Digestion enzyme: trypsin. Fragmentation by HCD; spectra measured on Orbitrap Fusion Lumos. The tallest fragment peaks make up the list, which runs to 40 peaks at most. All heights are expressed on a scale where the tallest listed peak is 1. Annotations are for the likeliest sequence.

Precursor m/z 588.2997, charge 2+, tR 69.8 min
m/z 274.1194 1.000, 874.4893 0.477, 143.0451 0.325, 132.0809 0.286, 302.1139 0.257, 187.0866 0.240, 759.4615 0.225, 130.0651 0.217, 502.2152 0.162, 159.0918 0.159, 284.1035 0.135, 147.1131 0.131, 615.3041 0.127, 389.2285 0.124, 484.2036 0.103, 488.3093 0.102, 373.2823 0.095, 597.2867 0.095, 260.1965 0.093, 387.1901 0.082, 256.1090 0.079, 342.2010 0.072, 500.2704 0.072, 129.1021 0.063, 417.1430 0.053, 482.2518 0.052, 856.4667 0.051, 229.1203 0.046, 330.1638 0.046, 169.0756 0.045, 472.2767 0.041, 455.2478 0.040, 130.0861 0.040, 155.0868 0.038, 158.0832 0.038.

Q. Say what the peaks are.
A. 274.1194 a2, 874.4893 y8, 302.1139 b2, 759.4615 y7, 159.0918 immonium W, 284.1035 b2-H2O, 147.1131 y1, 488.3093 y4, 373.2823 y3, 260.1965 y2, 387.1901 DGTI internal, 342.2010 IDL internal, 129.1021 y1-H2O, 417.1430 b3, 229.1203 ID internal, 330.1638 TID internal, 130.0861 y1-NH3

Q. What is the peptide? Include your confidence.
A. DWDGTIDLIK (confident)

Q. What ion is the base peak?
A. The peak at m/z 274.1194 comes from a2, that is, the first 2 residues (DW), charge 1+, minus CO.

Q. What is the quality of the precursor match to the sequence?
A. The calculated m/z equals 588.3008; accordingly, the error equals -1.8 ppm.